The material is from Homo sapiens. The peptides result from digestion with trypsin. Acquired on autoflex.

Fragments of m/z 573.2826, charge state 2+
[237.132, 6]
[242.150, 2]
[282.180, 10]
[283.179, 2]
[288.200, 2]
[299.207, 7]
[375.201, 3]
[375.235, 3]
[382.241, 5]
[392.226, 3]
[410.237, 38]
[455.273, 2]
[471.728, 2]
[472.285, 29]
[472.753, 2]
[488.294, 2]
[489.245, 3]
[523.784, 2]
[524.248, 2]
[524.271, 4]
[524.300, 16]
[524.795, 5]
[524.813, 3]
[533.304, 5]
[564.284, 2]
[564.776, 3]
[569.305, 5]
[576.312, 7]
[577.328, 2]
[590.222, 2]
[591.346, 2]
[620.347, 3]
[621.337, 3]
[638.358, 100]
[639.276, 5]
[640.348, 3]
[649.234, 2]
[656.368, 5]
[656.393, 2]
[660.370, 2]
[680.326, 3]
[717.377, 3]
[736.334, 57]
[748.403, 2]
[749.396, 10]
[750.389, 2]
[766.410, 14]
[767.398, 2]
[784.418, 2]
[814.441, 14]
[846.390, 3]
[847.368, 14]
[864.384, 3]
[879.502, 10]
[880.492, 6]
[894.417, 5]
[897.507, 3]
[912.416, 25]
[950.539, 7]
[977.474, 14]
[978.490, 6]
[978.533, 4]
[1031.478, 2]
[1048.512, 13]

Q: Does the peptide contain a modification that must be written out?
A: Yes, list phosphorylation on S6.

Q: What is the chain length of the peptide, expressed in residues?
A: Peptide length = 10 residues.

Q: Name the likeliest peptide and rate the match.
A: PALQPS[Phospho]PSIR
Est. probability: 99%
Also possible: -

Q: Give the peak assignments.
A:
m/z 242.150: int(LQ)
m/z 282.180: b3
m/z 288.200: y2
m/z 375.235: y3
m/z 382.241: a4
m/z 392.226: b4-H2O
m/z 410.237: b4
m/z 472.285: y4
m/z 489.245: y8^2
m/z 524.300: precursor-H3PO4^2
m/z 564.284: precursor-H2O^2
m/z 564.776: precursor-NH3^2
m/z 576.312: b6-H3PO4
m/z 638.358: y6-H3PO4
m/z 639.276: y5
m/z 736.334: y6
m/z 766.410: y7-H3PO4
m/z 846.390: y7-H2O
m/z 847.368: y7-NH3
m/z 864.384: y7
m/z 879.502: y8-H3PO4
m/z 950.539: y9-H3PO4
m/z 977.474: y8
m/z 1031.478: y9-NH3
m/z 1048.512: y9

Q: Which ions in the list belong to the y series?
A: y2, y3, y4, y5, y6, y7, y8 and y9.

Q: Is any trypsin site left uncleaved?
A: No missed cleavages.